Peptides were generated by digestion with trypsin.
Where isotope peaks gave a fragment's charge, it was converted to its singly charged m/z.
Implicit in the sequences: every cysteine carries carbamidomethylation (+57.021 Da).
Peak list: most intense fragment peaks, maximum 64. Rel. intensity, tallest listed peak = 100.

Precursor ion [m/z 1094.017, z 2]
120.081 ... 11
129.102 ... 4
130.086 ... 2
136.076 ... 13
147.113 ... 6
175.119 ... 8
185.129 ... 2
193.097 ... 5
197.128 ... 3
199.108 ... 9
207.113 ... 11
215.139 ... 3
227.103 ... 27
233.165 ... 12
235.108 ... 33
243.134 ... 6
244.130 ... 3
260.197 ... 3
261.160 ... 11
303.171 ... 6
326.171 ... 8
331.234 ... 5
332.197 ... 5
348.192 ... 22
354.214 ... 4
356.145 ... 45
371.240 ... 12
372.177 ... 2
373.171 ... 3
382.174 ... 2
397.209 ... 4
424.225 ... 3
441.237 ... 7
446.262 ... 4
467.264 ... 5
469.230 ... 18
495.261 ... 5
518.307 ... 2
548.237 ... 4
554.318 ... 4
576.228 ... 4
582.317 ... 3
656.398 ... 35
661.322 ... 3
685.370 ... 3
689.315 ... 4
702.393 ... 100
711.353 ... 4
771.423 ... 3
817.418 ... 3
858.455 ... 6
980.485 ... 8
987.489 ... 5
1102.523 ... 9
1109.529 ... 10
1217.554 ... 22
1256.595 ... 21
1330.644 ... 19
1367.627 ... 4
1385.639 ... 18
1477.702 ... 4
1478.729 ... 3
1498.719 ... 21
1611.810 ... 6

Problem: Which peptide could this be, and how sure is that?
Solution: {"GYPEEILEFEYDPSFPVR": "secure, 99%"}

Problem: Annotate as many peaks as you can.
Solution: 120.08 (imm F); 136.08 (imm Y); 175.12 (y1); 193.10 (a2); 354.21 (y3-NH3); 356.15 (int. PEE); 371.24 (y3); 372.18 (int. EEI); 469.23 (int. PEEI); 518.31 (y4); 548.24 (a5); 576.23 (b5); 582.32 (int. PEEIL); 661.32 (a6); 685.37 (y6-NH3); 689.32 (b6); 702.39 (y6); 711.35 (int. PEEILE); 817.42 (y7); 980.49 (y8); 1109.53 (y9); 1256.60 (y10); 1367.63 (y11-H2O); 1385.64 (y11); 1498.72 (y12); 1611.81 (y13)

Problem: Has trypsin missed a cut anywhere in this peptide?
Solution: No.

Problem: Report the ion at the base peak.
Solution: m/z 702.393 is due to y6, that is, the last 6 residues (PSFPVR), charge 1+.